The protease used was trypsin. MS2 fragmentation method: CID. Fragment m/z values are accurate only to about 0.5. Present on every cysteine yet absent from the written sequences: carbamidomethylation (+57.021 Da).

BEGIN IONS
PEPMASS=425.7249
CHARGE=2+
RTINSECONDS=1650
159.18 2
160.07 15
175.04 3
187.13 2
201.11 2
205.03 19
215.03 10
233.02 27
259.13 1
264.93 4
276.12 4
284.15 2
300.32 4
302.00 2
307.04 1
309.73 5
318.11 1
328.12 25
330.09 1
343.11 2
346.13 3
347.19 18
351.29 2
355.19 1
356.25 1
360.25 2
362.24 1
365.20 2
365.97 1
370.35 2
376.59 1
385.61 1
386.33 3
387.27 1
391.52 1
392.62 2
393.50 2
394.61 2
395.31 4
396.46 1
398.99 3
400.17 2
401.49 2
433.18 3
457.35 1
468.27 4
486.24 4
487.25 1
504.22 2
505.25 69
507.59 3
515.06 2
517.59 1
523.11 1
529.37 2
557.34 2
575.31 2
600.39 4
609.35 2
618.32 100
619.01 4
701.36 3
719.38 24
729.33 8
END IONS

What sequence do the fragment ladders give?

The precursor at m/z 425.7249, charge 2+, has a neutral mass of 849.435 Da.

Beginning at water plus a proton (19.018), read the y ions from the C-terminus:
y1 175.04: +156.02 = R
y2 276.12: +101.08 = T
y3 347.19: +71.07 = A
y5 505.25: +158.06 = a gap consistent with A + S, or G + T
y6 618.32: +113.07 = L/I
y7 719.38: +101.06 = T
The whole peptide (MH+) lies 131.06 above the last y ion, matching M

b ladder, read from the N-terminal end, beginning with a proton (1.007):
b2 233.02: +232.01 = a gap consistent with M + T
b3 346.13: +113.11 = L/I
b4 433.18: +87.05 = S

b 433.18 plus y 347.19 differs from the neutral mass plus two protons by 71.08 = A

The match is MTLSAATR (calculated mass 849.438 Da). The steps do not tell L from I, so the letters chosen there are not shown by the ladders.

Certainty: 99%
Ions assigned: y1 (175.04) | a2 (205.03) | b2-H2O (215.03) | b2 (233.02) | y2 (276.12) | y6^2 (309.73) | b3-H2O (328.12) | b3 (346.13) | y3 (347.19) | b4 (433.18) | b5-H2O (486.24) | y5 (505.25) | y6-H2O (600.39) | y6 (618.32) | y7-H2O (701.36) | y7 (719.38)